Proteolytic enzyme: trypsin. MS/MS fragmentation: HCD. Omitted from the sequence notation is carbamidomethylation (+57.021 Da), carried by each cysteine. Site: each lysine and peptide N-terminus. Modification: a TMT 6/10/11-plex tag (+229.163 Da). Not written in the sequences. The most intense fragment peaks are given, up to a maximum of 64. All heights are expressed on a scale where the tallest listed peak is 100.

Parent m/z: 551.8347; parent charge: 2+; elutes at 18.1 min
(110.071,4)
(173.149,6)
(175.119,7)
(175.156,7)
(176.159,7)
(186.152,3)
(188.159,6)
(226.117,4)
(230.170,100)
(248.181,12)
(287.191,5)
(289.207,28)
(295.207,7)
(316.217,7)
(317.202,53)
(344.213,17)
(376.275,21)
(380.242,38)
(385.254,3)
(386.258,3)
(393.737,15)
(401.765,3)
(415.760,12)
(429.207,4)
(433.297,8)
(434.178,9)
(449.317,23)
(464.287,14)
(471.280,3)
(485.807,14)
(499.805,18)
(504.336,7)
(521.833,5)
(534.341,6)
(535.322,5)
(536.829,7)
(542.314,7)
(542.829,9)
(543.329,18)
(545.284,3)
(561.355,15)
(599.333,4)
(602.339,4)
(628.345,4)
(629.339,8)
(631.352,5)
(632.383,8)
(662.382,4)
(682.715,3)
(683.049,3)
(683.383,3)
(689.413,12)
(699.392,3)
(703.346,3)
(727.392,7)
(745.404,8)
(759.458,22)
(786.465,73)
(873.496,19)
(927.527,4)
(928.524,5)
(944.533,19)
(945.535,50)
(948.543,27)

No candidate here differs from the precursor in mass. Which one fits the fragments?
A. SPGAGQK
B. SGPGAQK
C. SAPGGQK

A, SPGAGQK.

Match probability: 0.98
Interpreted peaks: whole tag (230.170); y6 (786.465); b1 (317.202); a1 (289.207); y1 (376.275); y6(2+) (393.737); y3 (561.355); y5 (689.413); prec-H2O(2+) (542.829); b6 (727.392); y2 (504.336); b4 (542.314); b5 (599.333); internal-PGA (226.117); a2 (386.258); b3 (471.280)